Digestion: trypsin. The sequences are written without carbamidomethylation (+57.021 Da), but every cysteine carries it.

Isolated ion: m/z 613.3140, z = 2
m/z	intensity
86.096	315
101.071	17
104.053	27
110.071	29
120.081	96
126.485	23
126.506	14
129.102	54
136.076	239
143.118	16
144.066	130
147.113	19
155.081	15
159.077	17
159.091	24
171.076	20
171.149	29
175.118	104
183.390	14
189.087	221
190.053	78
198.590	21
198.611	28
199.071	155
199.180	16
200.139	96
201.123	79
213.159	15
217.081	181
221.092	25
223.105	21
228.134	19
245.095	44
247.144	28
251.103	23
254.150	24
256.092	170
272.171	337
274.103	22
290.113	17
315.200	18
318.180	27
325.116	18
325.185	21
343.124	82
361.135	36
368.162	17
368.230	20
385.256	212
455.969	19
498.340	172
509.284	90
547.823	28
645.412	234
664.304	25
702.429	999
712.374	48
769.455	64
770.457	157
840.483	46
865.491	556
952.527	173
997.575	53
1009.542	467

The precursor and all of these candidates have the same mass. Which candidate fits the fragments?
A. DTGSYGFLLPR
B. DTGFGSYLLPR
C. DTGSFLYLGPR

Answer: A

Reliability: 99%
Peak labels: y(6)+ (702.429), y(7)+ (865.491), y(9)+ (1009.542), y(2)+ (272.171), imm. L/I (86.096), imm. Y (136.076), y(5)+ (645.412), a(2)+ (189.087), y(3)+ (385.256), b(2)+ (217.081), y(8)+ (952.527), y(4)+ (498.340), b(3)-H2O+ (256.092), b(2)-H2O+ (199.071), y(1)+ (175.118), imm. F (120.081), b(4)-H2O+ (343.124), b(4)+ (361.135), internal GFL (318.180), internal YG (221.092), internal SY (251.103), b(3)+ (274.103), y(3)-NH3+ (368.230), internal YGF (368.162), internal TG (159.077)